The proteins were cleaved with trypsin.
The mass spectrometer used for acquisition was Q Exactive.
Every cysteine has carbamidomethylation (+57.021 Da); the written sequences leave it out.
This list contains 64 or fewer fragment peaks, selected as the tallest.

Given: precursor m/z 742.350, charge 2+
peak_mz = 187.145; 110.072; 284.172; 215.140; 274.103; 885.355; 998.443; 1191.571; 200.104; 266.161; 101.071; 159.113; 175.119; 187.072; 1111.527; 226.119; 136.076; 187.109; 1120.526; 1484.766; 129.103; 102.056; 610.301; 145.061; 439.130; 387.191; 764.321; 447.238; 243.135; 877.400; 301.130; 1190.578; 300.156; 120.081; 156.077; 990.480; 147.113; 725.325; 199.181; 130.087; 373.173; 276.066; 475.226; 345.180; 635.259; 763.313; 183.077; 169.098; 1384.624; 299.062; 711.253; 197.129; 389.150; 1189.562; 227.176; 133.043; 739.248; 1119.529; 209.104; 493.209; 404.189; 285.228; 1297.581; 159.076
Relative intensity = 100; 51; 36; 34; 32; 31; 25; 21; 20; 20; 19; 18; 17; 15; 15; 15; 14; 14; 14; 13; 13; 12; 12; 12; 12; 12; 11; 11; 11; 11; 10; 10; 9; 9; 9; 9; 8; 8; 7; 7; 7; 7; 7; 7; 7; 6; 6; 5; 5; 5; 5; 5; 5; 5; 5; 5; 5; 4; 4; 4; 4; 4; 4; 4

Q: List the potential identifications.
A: VSGELLCDYYHK (99%)

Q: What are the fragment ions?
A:
- 147.11: y1
- 284.17: y2
- 447.24: y3
- 610.30: y4
- 725.33: y5
- 885.36: y6
- 998.44: y7
- 1111.53: y8
- 1297.58: y10
- 1384.62: y11
- 187.11: b2
- 373.17: b4
- 129.10: y1-18
- 130.09: y1-17
- 266.16: y2-18
- 169.10: b2-18
- 226.12: b3-18
- 159.11: a2
- 345.18: a4
- 274.10: internal SGE
- 300.16: internal GEL
- 387.19: internal SGEL
- 389.15: internal LCD
- 439.13: internal CDY
- 102.06: imm. E
- 110.07: imm. H
- 133.04: imm. C(cam)
- 136.08: imm. Y

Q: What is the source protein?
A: NAD-dependent epimerase/dehydratase domain-containing protein (HMPREF9195_00877, A0AA87NRU9, Treponema medium), residues 147 to 158.